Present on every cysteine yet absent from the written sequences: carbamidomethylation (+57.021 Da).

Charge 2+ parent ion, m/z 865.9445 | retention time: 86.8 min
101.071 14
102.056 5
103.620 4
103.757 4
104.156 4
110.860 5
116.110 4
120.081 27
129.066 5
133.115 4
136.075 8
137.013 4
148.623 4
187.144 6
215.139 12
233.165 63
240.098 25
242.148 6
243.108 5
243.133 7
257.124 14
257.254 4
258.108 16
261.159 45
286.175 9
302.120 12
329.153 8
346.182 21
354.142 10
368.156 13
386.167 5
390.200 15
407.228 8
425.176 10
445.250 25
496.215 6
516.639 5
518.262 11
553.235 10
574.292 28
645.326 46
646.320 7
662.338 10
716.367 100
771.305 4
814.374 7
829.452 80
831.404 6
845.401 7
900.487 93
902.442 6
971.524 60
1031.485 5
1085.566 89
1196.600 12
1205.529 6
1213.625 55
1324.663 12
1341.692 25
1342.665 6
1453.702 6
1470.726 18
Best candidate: none found
Observed mass: 1729.874 Da

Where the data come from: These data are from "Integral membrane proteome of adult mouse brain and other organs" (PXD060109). The biological material was derived from Mus musculus. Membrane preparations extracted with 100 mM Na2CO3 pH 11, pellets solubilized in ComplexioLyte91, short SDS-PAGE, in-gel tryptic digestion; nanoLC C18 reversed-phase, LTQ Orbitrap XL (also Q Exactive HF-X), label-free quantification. Sample conditions: genotype: wild type; material: bladder; extract: integral membrane fraction (carbonate-extracted); time: adult. Protein digestion was performed with trypsin.